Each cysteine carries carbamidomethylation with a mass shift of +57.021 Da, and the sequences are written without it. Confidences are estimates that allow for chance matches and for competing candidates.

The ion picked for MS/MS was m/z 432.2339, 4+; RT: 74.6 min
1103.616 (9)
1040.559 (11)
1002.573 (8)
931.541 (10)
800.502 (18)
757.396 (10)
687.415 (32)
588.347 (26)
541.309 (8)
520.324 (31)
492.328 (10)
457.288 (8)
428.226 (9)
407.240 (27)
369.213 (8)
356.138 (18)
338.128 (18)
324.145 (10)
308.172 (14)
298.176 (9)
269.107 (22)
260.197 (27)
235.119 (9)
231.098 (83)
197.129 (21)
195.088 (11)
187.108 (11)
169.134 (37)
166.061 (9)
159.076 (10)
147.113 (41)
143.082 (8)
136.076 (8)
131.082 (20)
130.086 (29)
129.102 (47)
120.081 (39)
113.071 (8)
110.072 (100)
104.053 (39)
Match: ASMHPVTAMLVGRDLK (confidence 0.99)
Molecular formula: C74H128N22O21S2
Precursor mass error: -0.1 ppm
Backbone bonds with an ion: 9 of 15
Ion assignments: 110.072 immonium H, 129.102 y1-H2O, 147.113 y1, 104.053 immonium M, 169.134 internal PV-CO, 687.415 y6, 130.086 y1-NH3, 260.197 y2, 588.347 y5, 269.107 internal MH, 197.129 internal PV, 131.082 a2, 800.502 y7, 338.128 internal SMH-H2O, 356.138 internal SMH, 159.076 b2, 931.541 y8, 1103.616 y10, 298.176 internal PVT, 235.119 internal HP, 428.226 internal VGRD, 369.213 internal PVTA, 1002.573 y9

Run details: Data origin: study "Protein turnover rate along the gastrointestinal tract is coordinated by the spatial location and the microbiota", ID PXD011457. The sample originates from Mus musculus. Sample details: fraction: SAX fraction pH 11. Digested with trypsin. The spectra were recorded with HCD fragmentation.